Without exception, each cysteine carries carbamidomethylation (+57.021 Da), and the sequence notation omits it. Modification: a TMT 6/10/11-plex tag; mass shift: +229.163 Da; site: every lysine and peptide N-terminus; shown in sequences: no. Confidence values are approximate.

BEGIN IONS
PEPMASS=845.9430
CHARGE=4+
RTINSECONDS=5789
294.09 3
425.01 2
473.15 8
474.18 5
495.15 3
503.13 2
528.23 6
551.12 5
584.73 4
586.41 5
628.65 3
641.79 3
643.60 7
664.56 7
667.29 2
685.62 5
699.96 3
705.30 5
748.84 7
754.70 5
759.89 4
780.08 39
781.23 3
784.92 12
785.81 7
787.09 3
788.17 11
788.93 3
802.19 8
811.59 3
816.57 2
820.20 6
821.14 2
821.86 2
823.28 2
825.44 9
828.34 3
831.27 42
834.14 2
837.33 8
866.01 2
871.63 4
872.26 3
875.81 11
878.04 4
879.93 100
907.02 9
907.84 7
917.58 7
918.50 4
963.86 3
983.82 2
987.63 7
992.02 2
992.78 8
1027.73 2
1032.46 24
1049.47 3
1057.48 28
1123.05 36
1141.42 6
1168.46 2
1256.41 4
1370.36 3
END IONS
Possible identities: {"ATTPVNIDSQAQLADDILNAPHPDMFK": "strong"}
Calculated mass: 3379.7488 Da
Error: -1.7 ppm
Explained intensity: 7%
Protein match: Regulator of G-protein signaling 12 (Rgs12, Q8CGE9)
Protein positions: 778-804
Measured neutral mass: 3379.743 Da
Order not fixed by the main ion series: A1-L13, D16-I17, L18-N19, A20-K27
Identified fragments: 586.41: y8++, 699.96: y10++, 784.92: b13++, 871.63: y13++, 878.04: b15++, 907.02: y14++, 992.02: b17++

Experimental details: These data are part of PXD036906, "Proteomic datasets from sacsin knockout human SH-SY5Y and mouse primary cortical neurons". Species: Mus musculus. The protease here was trypsin. Fragmentation was done with CID. Low-resolution MS/MS; allow 0.5 m/z on fragment masses.